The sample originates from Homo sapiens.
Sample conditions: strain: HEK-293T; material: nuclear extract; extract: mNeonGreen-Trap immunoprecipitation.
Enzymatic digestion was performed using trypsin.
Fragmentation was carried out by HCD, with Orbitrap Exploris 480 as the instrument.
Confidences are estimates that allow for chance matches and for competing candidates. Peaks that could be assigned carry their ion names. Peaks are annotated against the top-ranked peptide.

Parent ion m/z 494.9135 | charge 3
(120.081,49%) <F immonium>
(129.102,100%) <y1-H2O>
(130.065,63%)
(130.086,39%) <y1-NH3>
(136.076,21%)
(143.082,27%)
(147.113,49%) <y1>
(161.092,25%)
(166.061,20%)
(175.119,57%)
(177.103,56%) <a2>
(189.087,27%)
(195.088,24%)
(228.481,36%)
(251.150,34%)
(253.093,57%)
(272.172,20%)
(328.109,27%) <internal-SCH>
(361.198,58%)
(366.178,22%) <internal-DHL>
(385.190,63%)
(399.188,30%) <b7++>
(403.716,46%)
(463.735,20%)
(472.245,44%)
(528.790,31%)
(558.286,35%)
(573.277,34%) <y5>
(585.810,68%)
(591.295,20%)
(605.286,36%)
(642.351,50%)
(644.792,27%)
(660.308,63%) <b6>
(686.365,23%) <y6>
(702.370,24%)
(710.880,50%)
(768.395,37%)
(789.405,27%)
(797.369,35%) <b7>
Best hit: GFSRPDHLSCHVK (prob. 90%)
Mods: none; Calculated monoisotopic mass: 1481.7198 Da; Explained intensity: 33%; Backbone bonds with an ion: 4 of 12; Species: Homo sapiens; Measured neutral mass: 1481.719 Da